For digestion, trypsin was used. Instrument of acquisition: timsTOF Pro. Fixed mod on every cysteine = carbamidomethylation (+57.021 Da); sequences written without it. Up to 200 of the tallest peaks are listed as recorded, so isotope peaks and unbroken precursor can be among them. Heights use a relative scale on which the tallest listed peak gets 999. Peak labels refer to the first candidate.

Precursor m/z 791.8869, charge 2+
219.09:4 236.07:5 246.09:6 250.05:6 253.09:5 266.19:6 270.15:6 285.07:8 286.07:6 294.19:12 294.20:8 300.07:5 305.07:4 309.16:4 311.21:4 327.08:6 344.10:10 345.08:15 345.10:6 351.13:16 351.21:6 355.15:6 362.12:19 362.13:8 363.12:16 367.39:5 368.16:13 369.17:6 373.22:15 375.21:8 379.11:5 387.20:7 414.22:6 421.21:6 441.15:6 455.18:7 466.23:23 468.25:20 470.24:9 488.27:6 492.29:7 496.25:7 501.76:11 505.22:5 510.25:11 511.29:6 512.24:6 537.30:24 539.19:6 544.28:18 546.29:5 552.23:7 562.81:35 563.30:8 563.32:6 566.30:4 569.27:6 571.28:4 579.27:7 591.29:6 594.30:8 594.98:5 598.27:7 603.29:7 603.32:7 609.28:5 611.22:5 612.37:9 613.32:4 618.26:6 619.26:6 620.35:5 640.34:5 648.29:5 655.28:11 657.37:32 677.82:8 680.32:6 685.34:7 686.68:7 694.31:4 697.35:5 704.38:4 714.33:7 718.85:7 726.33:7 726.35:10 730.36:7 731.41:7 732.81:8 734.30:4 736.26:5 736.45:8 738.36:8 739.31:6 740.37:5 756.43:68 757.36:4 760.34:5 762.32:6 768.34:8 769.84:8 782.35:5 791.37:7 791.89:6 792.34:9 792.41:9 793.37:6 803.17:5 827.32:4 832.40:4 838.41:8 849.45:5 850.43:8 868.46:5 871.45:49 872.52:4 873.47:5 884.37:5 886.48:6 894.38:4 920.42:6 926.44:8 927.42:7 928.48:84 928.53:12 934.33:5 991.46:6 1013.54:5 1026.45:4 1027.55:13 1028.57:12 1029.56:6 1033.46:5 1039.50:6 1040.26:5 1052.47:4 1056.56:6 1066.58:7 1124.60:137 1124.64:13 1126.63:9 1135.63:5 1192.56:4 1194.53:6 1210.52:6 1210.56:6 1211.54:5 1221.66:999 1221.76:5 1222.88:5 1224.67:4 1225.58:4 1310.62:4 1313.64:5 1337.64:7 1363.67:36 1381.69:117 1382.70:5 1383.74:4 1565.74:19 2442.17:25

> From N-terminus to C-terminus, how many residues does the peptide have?
Length: 15 residues.

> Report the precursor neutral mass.
1581.759 Da, obtained as 2 × (m/z − 1.00728).

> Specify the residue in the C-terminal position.
Arginine, i.e. R.

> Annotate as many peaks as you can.
373.22 y3 +PTR, 544.28 y5 +GN, 657.37 y6 +L, 756.43 y7 +V, 871.45 y8 +D, 928.48 y9 +G, 1027.55 y10 +V, 1124.60 y11 +P, 562.81 y11²⁺, 1221.66 y12 +P, 1381.69 y13 +C, 362.12 b3 +NSC, 655.28 b6 +PPV, 827.32 b8 +GD, 1039.50 b10 +VL, 1210.56 b12 +GN, 470.24 y4-NH3, 640.34 y6-NH3, 1363.67 y13-H2O, 726.35 y14-NH3²⁺, 344.10 b3-H2O, 345.08 b3-NH3, 441.15 b4-H2O, 539.19 b5-NH3, 1192.56 b12-H2O, 791.89 precursor²⁺, 369.17 int(PVGD), 466.23 int(PPVGD), 468.25 int(PVGDV), 1382.70 y13 13C

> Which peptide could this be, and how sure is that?
* NSCPPVGDVLGNPTR	0.99